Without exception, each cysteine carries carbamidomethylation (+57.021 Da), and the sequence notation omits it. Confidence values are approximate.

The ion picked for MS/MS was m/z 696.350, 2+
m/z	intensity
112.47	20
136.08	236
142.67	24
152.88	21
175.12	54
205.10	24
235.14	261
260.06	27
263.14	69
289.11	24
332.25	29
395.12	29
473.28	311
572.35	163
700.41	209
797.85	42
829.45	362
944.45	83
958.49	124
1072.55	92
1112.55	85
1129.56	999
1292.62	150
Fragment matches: Imm-Y = 136.08, y1+ = 175.12, a2+ = 235.14, b2+ = 263.14, y5+ = 473.28, y6+ = 572.35, y7+ = 700.41, y8+ = 829.45, y9+ = 958.49, y11+ = 1129.56, y12+ = 1292.62
Call: VYGNEEQVGAGIR
Confidence: 99%
Intensity explained: 85%; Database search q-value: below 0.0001; Measured neutral mass: 1390.685 Da

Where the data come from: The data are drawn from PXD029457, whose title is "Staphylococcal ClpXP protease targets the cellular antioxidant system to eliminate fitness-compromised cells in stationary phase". The sample was sourced from Staphylococcus aureus. The peptides come from proteins digested with trypsin. Mass spectrometer used: Orbitrap Fusion Lumos.